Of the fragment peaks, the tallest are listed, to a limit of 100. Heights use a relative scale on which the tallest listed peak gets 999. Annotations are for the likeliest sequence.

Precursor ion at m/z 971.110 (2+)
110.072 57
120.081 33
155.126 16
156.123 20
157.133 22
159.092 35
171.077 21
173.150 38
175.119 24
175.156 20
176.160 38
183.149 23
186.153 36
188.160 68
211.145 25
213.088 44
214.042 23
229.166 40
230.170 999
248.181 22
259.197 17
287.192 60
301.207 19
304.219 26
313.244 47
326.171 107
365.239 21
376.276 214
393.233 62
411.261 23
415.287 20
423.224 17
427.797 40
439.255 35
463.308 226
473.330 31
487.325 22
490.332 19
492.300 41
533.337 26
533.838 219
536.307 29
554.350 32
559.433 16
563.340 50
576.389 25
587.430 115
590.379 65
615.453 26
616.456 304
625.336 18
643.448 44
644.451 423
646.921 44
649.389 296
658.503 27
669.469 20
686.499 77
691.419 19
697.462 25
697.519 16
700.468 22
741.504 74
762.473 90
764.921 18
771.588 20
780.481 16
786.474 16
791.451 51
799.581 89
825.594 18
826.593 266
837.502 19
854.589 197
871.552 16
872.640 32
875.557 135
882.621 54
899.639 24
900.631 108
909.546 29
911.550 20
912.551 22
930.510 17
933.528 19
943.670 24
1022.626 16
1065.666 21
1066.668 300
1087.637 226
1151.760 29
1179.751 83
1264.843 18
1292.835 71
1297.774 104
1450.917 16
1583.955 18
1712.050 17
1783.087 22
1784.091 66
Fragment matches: 376.276 -> y1 | 463.308 -> y2 | 649.389 -> y3 | 762.473 -> y4 | 875.557 -> y5 | 1087.637 -> y7 | 1297.774 -> y9 | 287.192 -> b1 | 644.451 -> b2 | 741.504 -> b3 | 854.589 -> b4 | 1066.668 -> b6 | 533.838 -> b6²⁺ | 1179.751 -> b7 | 590.379 -> b7²⁺ | 1292.835 -> b8 | 646.921 -> b8²⁺ | 259.197 -> a1 | 616.456 -> a2 | 826.593 -> a4 | 1151.760 -> a7 | 1264.843 -> a8 | 183.149 -> int. PI-CO | 211.145 -> int. PI | 213.088 -> int. PD | 326.171 -> int. IPD | 423.224 -> int. PIPD | 439.255 -> int. IPDI | 536.307 -> int. PIPDI | 625.336 -> int. PDIIW | 159.092 -> imm W | 230.170 -> intact tag
Putative IDs:
1) [TMT6plex]-GK[TMT6plex]PIPDIIWSK[TMT6plex] [0.99]
Modifications: a TMT 6/10/11-plex tag on the N-terminus, a TMT 6/10/11-plex tag on K2 and a TMT 6/10/11-plex tag on K11
Calculated monoisotopic mass: 1940.2068 Da
Bond coverage: 9 of 10
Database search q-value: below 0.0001
Protein: Titin (Ttn, A2ASS6)
Residues: 26522-26532
Protein's organism: Mus musculus
Neutral mass: 1940.205 Da
Order not fixed by the main ion series: P5-D6

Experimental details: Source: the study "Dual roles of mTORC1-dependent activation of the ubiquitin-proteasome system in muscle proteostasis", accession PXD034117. Derived from Mus musculus. Experimental condition: material: skeletal muscle. Proteolysis: trypsin. Instrument = Q Exactive HF.